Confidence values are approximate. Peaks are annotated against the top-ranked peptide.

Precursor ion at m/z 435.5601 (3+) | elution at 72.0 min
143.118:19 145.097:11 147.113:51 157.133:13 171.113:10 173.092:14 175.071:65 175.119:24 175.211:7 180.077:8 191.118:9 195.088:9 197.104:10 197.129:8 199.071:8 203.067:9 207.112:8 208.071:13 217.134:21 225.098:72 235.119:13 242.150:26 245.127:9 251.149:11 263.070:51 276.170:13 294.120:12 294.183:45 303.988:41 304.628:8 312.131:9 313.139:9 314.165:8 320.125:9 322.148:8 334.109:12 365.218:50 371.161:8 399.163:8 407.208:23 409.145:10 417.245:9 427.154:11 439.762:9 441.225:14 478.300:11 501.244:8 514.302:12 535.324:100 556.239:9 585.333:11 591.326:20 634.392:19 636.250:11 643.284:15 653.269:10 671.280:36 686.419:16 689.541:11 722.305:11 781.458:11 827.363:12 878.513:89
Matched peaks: y1 147.113 | y2 294.183 | y3 365.218 | y4 478.300 | y5 535.324 | y6 634.392 | y7 781.458 | y8 878.513 | y8++ 439.762 | b2 203.067 | b4 427.154 | b6 671.280 | b8 827.363 | y2-H2O 276.170 | b4-H2O 409.145 | b6-H2O 653.269 | a2 175.071 | a4 399.163 | a6 643.284 | internal-GL-CO 143.118 | internal-GL 171.113 | internal-SH-CO 197.104 | internal-PF-CO 217.134 | internal-SH 225.098 | internal-HP 235.119 | internal-GLA 242.150 | internal-PF 245.127 | internal-SSH-H2O 294.120 | internal-SSH 312.131 | internal-SHP 322.148 | internal-PFVGL 514.302
Ranked matches:
1. DSSHPFVGLAFK [near certain]
Elemental formula: C61H89N15O17 | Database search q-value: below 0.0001 | Protein: Elongation factor G, mitochondrial (GFM1, A0AAA9TGR1) | Species: Bos taurus | Neutral mass: 1303.658 Da | Residues whose order the peaks leave open: D1-S2, S3-H4

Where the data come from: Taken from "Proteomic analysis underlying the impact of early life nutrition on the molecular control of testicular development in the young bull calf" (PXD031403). The sample material stems from Bos taurus. The sample: material: testes parenchyma. Digest: trypsin. Measured on Q Exactive (HCD).